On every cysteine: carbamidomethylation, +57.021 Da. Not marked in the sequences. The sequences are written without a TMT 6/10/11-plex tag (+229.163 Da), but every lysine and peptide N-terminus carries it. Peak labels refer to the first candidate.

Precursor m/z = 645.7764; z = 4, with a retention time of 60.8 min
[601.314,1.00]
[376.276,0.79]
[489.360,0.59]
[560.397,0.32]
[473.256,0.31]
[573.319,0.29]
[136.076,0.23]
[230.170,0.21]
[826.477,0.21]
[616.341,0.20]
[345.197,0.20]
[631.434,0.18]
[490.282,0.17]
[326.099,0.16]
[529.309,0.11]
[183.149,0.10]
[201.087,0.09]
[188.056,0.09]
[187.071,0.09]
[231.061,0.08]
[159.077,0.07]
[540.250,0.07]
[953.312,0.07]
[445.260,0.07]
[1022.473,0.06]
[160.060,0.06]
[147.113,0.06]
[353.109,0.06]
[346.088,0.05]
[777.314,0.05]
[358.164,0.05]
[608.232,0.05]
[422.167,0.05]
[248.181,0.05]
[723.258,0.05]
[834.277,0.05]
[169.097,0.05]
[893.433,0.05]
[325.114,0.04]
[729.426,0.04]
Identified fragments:
376.276: y1 +K
489.360: y2 +L
560.397: y3 +A
631.434: y4 +A
345.197: b1 +D
473.256: b2 +Q
601.314: b3 +Q
445.260: a2
573.319: a3
159.077: int. EG-CO
187.071: int. EG
201.087: int. AE
231.061: int. DD
346.088: int. DDD
230.170: intact tag
Matches: {"DQQPS(+79.97)GS(+79.97)EGEDDDAEAALK": "90%"}
Modified residues: phosphorylation on S5 and phosphorylation on S7
Bonds covered: 7 of 18
Source protein: THUMP domain-containing protein 1 (THUMPD1, Q9NXG2)
Order not fixed by the main ion series: P4-E15

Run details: This one is from Homo sapiens. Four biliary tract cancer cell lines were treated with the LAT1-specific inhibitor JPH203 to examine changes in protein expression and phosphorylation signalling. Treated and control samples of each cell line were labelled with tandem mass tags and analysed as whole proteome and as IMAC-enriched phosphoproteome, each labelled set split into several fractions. Sample details: strain: KKU-100; material: biliary tract cancer cells; extract: IMAC phosphopeptide enrichment. Peptides were generated by digestion with trypsin. Tandem mass spectra were obtained on Q Exactive.